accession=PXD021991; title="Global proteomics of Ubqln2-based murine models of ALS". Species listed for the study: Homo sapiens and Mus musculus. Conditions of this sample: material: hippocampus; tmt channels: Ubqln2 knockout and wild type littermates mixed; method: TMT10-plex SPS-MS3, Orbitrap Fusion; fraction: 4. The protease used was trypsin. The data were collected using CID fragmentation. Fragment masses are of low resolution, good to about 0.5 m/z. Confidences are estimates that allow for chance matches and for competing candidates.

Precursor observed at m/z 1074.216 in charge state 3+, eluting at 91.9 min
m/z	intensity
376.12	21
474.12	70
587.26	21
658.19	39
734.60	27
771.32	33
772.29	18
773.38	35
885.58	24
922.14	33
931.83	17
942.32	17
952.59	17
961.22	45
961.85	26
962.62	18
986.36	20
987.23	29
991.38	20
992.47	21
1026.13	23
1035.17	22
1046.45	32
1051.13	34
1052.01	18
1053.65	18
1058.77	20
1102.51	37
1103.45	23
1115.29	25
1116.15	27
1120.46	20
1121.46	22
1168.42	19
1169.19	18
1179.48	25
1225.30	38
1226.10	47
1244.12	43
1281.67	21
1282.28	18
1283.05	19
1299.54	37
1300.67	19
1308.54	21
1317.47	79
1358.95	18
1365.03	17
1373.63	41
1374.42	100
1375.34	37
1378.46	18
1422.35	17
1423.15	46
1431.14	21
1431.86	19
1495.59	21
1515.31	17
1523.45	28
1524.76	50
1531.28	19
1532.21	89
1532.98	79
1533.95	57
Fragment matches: y1 +K[TMT6plex] = 376.12 | y6 = 991.38 | y7 +E = 1120.46 | y9 +EE = 1378.46 | y12++ +GK[TMT6plex]E = 961.22 | y13++ +E = 1026.13 | y16++ +GEV = 1168.42 | y17++ +N = 1225.30 | y18++ +I = 1282.28 | y19++ +A = 1317.47 | y20++ +I = 1374.42 | y21++ +D = 1431.86 | b2 +[TMT6plex]-ED = 474.12 | b3 +I = 587.26 | b4 +A = 658.19 | b5 +I = 771.32 | b6 +N = 885.58 | b7 +G = 942.32 | b10 +EVE = 1299.54 | b13++ +GK[TMT6plex]E = 922.14 | b14++ +E = 986.36 | b15++ +E = 1051.13 | b16++ +E = 1115.29 | b17++ +Q = 1179.48 | b18++ +E = 1244.12 | b20++ +TQ = 1358.95 | b21++ +E = 1423.15 | y12-H2O++ = 952.59 | b5 M+1 = 772.29 | b10 M+1 = 1300.67
Possible sequences: {"[TMT6plex]-EDIAINGEVEGK[TMT6plex]EEEEQETQEK[TMT6plex]": "secure, 99%"}
Molecular formula: C127[13C]12H225N30[15N]3O53 | Theoretical neutral mass: 3219.6239 Da | Explained intensity: 49% | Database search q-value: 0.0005 | Protein match: Neurofilament medium polypeptide (Nefm, P08553) | Protein's organism: Mus musculus | Measured neutral mass: 3219.626 Da | Residues the ladder does not order: E8-V9, G11-E13, T19-Q20